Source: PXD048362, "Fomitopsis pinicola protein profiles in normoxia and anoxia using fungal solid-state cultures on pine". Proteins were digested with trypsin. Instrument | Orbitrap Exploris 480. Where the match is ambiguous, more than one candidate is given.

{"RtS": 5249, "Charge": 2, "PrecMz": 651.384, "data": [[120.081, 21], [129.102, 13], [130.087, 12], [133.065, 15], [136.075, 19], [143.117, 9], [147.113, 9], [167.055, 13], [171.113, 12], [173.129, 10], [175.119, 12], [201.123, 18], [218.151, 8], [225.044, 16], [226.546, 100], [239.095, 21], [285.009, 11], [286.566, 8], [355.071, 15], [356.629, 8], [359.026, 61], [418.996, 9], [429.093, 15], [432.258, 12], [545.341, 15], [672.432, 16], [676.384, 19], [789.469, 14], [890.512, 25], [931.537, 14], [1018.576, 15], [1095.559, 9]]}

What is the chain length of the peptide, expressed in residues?
Its length is 12 residues.

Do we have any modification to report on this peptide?
No reportable modification.

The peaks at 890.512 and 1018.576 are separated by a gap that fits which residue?
That is a gap of 128.064, so it matches glutamine (Q) (residue mass 128.059).

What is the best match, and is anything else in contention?
LGLQTIMLLSGR
Assignment confidence: confident, 99%

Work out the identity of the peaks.
143.117 a_2; 171.113 b_2; 175.119 y_1; 432.258 y_4; 545.341 y_5; 676.384 y_6; 789.469 y_7; 890.512 y_8; 1018.576 y_9

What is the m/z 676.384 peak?
The annotation at m/z 676.384 is y_6, which stands for the last 6 residues (MLLSGR), charge 1+.